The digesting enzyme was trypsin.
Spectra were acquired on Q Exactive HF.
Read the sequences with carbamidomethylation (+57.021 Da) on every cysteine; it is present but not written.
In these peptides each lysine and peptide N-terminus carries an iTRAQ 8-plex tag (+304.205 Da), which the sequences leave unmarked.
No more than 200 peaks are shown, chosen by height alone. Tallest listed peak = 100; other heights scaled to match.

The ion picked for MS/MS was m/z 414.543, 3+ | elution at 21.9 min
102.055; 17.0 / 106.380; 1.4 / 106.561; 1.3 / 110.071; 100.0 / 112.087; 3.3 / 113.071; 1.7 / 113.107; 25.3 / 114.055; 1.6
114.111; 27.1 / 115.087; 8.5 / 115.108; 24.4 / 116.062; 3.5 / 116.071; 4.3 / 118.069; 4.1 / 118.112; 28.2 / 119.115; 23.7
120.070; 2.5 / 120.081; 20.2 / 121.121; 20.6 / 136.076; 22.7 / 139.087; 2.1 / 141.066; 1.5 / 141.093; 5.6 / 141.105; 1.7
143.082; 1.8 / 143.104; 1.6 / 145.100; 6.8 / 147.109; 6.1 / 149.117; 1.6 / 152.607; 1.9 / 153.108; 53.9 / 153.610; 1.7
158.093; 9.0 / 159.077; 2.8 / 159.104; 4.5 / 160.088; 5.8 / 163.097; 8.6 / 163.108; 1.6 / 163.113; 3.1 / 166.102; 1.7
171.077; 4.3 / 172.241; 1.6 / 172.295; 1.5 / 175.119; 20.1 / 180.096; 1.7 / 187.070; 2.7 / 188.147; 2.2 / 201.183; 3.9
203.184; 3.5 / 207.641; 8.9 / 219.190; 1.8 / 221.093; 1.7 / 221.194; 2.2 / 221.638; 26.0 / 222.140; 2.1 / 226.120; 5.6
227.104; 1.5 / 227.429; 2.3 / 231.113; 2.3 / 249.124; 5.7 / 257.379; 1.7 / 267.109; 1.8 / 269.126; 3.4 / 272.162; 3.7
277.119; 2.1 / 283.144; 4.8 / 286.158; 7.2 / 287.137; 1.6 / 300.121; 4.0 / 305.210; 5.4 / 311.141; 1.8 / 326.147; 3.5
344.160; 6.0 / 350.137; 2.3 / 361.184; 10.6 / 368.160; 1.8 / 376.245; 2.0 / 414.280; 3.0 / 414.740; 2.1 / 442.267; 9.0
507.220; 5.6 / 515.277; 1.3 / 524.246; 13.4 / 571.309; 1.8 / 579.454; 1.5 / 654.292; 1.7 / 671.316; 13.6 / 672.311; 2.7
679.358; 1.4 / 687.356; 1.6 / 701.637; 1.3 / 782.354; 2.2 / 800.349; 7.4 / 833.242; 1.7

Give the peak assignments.
102.06 is immonium E | 110.07 is immonium H | 112.09 is immonium R-NH3 | 113.11 is tag reporter | 114.11 is tag reporter | 115.11 is tag reporter | 118.11 is tag reporter | 119.12 is tag reporter | 121.12 is tag reporter | 136.08 is immonium Y | 158.09 is y1-NH3 | 159.08 is GE-CO internal | 175.12 is y1 | 187.07 is GE internal | 221.09 is YG internal | 221.64 is b1++ | 222.14 is b1++ iso1 | 249.12 is EF-CO internal | 277.12 is EF internal | 286.16 is b2++ | 287.14 is y2-NH3 | 305.21 is intact tag | 344.16 is y3-NH3 | 361.18 is y3 | 368.16 is FYG internal | 442.27 is b1 | 507.22 is y4-NH3 | 524.25 is y4 | 571.31 is b2 | 654.29 is y5-NH3 | 671.32 is y5 | 782.35 is y6-H2O | 800.35 is y6

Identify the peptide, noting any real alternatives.
HEFYGER
Confidence: good
Close rivals: nothing close

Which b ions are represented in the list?
b1 and b2.

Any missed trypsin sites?
No, none.

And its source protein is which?
Septin (SEPTIN10, A0A452G3P4), residues 358 to 364 (not unique: other genes encoding it, 1).

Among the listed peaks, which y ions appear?
y1, y3, y4, y5 and y6.